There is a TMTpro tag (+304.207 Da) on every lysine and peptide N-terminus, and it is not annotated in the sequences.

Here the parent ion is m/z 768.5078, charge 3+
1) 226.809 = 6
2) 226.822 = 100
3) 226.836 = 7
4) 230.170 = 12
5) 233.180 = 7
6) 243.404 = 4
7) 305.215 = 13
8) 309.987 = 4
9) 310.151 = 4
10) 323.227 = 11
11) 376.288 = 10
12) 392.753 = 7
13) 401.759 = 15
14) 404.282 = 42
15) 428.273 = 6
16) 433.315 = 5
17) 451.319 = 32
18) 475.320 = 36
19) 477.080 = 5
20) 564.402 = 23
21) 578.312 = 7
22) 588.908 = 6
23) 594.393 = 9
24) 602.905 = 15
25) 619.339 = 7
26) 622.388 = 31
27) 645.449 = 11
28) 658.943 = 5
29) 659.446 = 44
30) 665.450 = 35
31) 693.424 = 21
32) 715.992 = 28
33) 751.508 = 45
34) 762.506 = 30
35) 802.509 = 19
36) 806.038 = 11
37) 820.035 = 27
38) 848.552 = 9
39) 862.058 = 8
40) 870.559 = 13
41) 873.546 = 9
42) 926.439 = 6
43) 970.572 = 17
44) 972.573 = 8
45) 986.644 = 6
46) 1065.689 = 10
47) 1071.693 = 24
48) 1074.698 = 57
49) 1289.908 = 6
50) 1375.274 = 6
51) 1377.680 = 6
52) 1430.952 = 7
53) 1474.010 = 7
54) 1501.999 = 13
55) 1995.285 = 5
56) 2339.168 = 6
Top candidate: RKPTIIIAHTLK
Est. probability: 0.99
Calculated mass: 2302.5034 Da
Cleavages seen: 7 of 11
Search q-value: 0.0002
Species: Bdellovibrio bacteriovorus
Precursor neutral mass: 2302.502 Da
Fragment annotation: 305.215 -> intact tag; 310.151 -> int AHT; 392.753 -> y4-H2O++; 401.759 -> y4++; 428.273 -> y5-H2O++; 433.315 -> a1; 451.319 -> y1; 564.402 -> y2; 594.393 -> b5-NH3++; 602.905 -> b5++; 659.446 -> b6++; 665.450 -> y3; 715.992 -> b7++; 751.508 -> b8++; 762.506 -> parent-H2O+++; 802.509 -> y4; 820.035 -> b9++; 870.559 -> b10++; 873.546 -> y5; 1074.698 -> b4-NH3; 1474.010 -> a8; 1501.999 -> b8

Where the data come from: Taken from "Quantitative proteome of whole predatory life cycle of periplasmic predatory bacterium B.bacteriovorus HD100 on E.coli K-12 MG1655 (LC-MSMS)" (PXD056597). The sample originates from Bdellovibrio bacteriovorus HD100. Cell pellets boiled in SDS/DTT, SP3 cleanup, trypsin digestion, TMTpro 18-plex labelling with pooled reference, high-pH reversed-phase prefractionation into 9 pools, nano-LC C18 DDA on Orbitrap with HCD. Sample conditions: strain: HD100 and K-12 MG1655; material: cell pellet; genotype: wild type; medium: Ca/HEPES buffer. Peptides were generated by digestion with trypsin. Run on Orbitrap Fusion Lumos.